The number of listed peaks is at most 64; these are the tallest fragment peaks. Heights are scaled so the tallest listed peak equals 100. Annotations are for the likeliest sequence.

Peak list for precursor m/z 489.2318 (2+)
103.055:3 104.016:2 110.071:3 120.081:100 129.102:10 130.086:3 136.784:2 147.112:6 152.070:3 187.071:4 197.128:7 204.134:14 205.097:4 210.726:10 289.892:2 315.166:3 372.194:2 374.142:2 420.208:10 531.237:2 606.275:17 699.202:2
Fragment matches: 147.11 [y1] | 204.13 [y2] | 420.21 [y4] | 606.28 [y6] | 372.19 [b3] | 129.10 [y1-H2O] | 130.09 [y1-NH3] | 315.17 [y3-H2O] | 531.24 [y5-H2O] | 197.13 [a2] | 187.07 [int GE] | 205.10 [int FG] | 120.08 [immonium F]
Candidate: [-17.0265]-QLFGESEGK, probability 99%
Mods: cyclisation to pyroglutamate on the N-terminus | Formula: C43H64N10O16 | Error: -1.2 ppm | Explained intensity: 86% | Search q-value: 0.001 | Source protein: Glucose-6-phosphate isomerase (pgi, P80860) | Residues: 286-294 | Taxon: Bacillus subtilis | Precursor neutral mass: 976.449 Da | Order not fixed by the main ion series: Q1-F3, G4-E5, S6-E7

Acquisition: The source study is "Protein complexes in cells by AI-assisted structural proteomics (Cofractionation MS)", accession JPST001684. Sample source (organism): Bacillus subtilis subsp. subtilis str. 168. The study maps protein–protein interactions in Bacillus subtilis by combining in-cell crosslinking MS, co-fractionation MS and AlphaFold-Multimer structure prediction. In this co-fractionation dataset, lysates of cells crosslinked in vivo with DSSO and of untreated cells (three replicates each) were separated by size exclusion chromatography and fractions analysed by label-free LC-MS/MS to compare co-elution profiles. Conditions of this sample: strain: 168. Enzymatic digestion was performed using trypsin. Data acquired on Q Exactive.